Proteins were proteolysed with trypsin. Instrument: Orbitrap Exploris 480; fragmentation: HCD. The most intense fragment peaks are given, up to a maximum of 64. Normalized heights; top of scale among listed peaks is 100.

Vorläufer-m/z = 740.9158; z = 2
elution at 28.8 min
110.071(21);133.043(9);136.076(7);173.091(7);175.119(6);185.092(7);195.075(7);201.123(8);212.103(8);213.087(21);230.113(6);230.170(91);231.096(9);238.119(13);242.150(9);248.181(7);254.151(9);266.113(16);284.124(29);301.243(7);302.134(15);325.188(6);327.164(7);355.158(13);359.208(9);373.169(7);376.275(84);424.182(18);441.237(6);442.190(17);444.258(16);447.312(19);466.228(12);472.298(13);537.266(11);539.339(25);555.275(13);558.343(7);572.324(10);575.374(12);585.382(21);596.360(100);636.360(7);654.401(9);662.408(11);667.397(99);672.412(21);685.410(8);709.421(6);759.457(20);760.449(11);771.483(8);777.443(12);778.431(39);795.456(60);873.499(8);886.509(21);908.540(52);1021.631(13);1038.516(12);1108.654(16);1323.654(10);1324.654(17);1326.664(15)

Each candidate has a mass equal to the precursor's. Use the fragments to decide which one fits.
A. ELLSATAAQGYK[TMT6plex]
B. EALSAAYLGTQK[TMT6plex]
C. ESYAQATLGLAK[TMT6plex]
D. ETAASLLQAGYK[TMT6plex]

Final answer: D, ETAASLLQAGYK[TMT6plex].

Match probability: 0.99
What each peak is: {"376.275": "y1", "539.339": "y2", "596.360": "y3", "667.397": "y4", "795.456": "y5", "908.540": "y6", "1021.631": "y7", "1108.654": "y8", "231.096": "b2", "302.134": "b3", "373.169": "b4", "778.431": "y5-NH3", "213.087": "b2-H2O", "284.124": "b3-H2O", "355.158": "b4-H2O", "442.190": "b5-H2O", "555.275": "b6-H2O", "173.091": "int(TA)", "201.123": "int(SL)", "212.103": "int(AAS-H2O)", "230.113": "int(AAS)", "242.150": "int(LQ)", "136.076": "imm Y", "230.170": "tag ion"}